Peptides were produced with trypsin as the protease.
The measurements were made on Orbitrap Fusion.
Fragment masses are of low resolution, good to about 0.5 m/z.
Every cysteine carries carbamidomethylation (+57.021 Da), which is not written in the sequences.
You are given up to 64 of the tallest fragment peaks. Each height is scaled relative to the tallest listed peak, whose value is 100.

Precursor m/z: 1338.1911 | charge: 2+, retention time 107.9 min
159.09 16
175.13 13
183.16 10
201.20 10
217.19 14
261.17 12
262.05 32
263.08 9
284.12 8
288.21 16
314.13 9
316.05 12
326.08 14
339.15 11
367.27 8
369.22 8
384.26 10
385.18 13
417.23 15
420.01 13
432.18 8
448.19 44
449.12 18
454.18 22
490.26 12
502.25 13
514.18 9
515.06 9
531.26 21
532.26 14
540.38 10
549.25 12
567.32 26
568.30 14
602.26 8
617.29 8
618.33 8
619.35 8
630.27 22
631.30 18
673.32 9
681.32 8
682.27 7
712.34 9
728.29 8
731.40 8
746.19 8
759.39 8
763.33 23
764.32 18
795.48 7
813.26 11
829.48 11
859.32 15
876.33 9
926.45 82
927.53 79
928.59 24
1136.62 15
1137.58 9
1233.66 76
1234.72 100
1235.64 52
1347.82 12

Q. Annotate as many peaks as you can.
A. 175.13 y1 +R, 288.21 y2 +L, 417.23 y3 +E, 829.48 y7, 926.45 y8 +P, 1136.62 y10 +PL, 1233.66 y11 +P, 617.29 y11(2+), 795.48 y14(2+) +DQL, 262.05 b2 +M[+15.9949]N, 448.19 b3 +W, 549.25 b4 +T, 763.33 b6 +VD, 876.33 b7 +I, 514.18 y4-18, 602.26 y5-17, 531.26 b4-18, 630.27 b5-18, 746.19 b6-17, 859.32 b7-17, 159.09 imm. W, 1137.58 y10 13C

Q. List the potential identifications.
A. M[+15.9949]NWTVDIPIDQLPPLPPLSDELR, 99%